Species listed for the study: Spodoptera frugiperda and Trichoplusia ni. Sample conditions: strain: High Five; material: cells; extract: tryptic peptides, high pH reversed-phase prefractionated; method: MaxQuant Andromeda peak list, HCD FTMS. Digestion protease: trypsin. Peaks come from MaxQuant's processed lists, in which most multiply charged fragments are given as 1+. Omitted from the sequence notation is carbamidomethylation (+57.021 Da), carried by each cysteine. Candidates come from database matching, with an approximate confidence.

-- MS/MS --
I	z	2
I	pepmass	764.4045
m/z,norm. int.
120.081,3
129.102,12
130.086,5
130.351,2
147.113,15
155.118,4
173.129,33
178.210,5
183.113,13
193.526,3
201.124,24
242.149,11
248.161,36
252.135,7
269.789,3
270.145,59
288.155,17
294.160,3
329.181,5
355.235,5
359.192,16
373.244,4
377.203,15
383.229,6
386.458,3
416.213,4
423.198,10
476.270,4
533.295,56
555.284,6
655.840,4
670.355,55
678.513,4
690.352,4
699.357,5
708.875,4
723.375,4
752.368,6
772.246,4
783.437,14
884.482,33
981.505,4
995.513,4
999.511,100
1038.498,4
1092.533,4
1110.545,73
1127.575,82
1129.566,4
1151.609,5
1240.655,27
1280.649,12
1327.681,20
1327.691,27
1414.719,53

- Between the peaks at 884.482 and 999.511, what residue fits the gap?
  A gap of 115.029 fits aspartate (D), residue mass 115.027.

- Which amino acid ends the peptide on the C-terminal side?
  That is lysine (K).

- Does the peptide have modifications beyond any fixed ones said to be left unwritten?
  No, nothing to report.

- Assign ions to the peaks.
  129.102: y1-H2O
130.086: y1-NH3
147.113: y1
173.129: a2
183.113: b2-H2O
201.124: b2
242.149: int. LQ
248.161: y2
270.145: b3-H2O
288.155: b3
329.181: int. SLQ
359.192: y3-H2O
377.203: y3
383.229: b4-H2O
416.213: int. SSLQ
423.198: int. HGVE
476.270: y4
533.295: y5
555.284: y10-H2O++
655.840: y12-NH3++
670.355: y6
699.357: y13-NH3++
783.437: y7
884.482: y8
981.505: y9-H2O
995.513: b9
999.511: y9
1110.545: y10-NH3
1127.575: y10
1151.609: b11
1240.655: y11
1280.649: b12
1327.681: y12
1414.719: y13

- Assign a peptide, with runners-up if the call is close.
  ISSLQDTLHGVETK
Estimated confidence: very strong

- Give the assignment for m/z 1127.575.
  The ion observed at m/z 1127.575 is y10. It represents the last 10 residues (QDTLHGVETK), charge 1+.

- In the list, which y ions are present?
  y1, y2, y3, y4, y5, y6, y7, y8, y9, y10, y11, y12 and y13.

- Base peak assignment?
  m/z 999.511 is identified as y9, representing the last 9 residues (DTLHGVETK), charge 1+.